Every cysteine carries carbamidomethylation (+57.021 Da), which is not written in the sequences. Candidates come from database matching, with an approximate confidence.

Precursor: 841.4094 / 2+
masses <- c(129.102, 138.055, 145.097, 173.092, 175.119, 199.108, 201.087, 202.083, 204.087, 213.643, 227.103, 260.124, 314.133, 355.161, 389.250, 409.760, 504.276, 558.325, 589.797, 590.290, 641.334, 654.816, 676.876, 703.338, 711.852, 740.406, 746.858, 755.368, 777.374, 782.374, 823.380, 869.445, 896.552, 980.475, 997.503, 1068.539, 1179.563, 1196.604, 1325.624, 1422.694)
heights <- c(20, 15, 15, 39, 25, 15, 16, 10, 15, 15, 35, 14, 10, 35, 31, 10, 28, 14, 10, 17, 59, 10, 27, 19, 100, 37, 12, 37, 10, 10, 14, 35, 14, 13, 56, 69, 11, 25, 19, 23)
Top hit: TASPEQAQEVHDTLR
Conf.: 0.99
Modifications: none | Formula: C69H112N22O27 | Precursor error: -1.5 ppm | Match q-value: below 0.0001 | Protein match: Triosephosphate isomerase (DPMN_130330, A0A9D4H4Y6) | Position in protein: 178-192 | Neutral mass: 1680.804 Da | Order taken from the database: T1-A2, P4-E5, T13-L14
Fragment ions:
145.10 → a2
173.09 → b2
175.12 → y1
199.11 → PE-CO internal
227.10 → PE internal
260.12 → b3
314.13 → SPE internal
355.16 → PEQ internal
389.25 → y3
504.28 → y4
589.80 → y10-H2O^2
590.29 → y10-NH3^2
641.33 → y5
654.82 → y11-NH3^2
703.34 → y12-NH3^2
711.85 → y12^2
740.41 → y6
746.86 → y13-NH3^2
755.37 → y13^2
782.37 → y14-NH3^2
869.45 → y7
980.48 → y8-NH3
997.50 → y8
1068.54 → y9
1179.56 → y10-NH3
1196.60 → y10
1422.69 → y12

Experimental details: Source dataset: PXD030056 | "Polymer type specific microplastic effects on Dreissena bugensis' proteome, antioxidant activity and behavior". The biological material was derived from Dreissena rostriformis bugensis. Quagga mussels (Dreissena bugensis) were exposed for nine days to microplastic particles of polyamide, polyethylene terephthalate, polystyrene or polylactic acid, or to ground mussel shell as a natural particle control. Behaviour, antioxidant enzyme activity and the digestive gland proteome were compared between exposure groups. Conditions of this sample: material: digestive gland. Digest: trypsin. The mass spectrometer was Q Exactive HF-X.